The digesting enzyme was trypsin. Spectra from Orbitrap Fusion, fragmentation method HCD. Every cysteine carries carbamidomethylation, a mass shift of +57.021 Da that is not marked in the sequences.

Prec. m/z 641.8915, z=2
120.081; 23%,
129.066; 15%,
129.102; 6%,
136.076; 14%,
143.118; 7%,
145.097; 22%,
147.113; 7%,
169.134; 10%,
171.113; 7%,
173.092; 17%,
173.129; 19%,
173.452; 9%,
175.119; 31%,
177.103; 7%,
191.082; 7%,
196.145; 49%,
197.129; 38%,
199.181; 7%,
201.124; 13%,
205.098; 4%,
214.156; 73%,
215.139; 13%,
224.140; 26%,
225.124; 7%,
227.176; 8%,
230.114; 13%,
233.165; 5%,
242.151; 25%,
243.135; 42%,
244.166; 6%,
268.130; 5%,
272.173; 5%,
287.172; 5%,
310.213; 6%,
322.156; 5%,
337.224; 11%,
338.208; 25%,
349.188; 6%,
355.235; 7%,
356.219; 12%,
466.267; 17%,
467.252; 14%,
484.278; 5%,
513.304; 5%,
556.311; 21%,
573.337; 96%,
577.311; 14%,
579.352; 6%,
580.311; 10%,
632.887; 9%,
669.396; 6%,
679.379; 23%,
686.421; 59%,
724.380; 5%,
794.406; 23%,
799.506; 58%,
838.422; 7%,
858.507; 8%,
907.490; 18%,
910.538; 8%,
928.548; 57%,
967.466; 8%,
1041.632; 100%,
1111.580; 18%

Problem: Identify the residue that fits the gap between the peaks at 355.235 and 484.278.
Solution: The residue matching the gap of 129.043 is glutamate (E), residue mass 129.043.

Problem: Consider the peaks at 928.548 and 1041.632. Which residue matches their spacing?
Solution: With a residue mass of 113.084, leucine or isoleucine (L/I) matches the gap of 113.084.

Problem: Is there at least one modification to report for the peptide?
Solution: No, nothing to report.

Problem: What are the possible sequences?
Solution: QILEILPTSLR
Estimated probability: 0.99

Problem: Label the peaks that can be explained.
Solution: 173.129: int(SL-CO), 175.119: y1, 199.181: int(IL-CO), 201.124: int(SL), 214.156: a2, 215.139: int(LE-CO), 224.140: b2-H2O, 225.124: b2-NH3, 227.176: int(IL), 242.151: b2, 243.135: int(LE), 287.172: y5++, 337.224: b3-H2O, 338.208: b3-NH3, 355.235: b3, 356.219: int(ILE), 466.267: b4-H2O, 467.252: b4-NH3, 484.278: b4, 556.311: y5-NH3, 573.337: y5, 579.352: b5-H2O, 632.887: precursor-H2O++, 669.396: y6-NH3, 686.421: y6, 799.506: y7, 910.538: y8-H2O, 928.548: y8, 1041.632: y9

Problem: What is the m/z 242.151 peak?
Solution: The identity of the m/z 242.151 peak is b2: the first 2 residues (QI), charge 1+.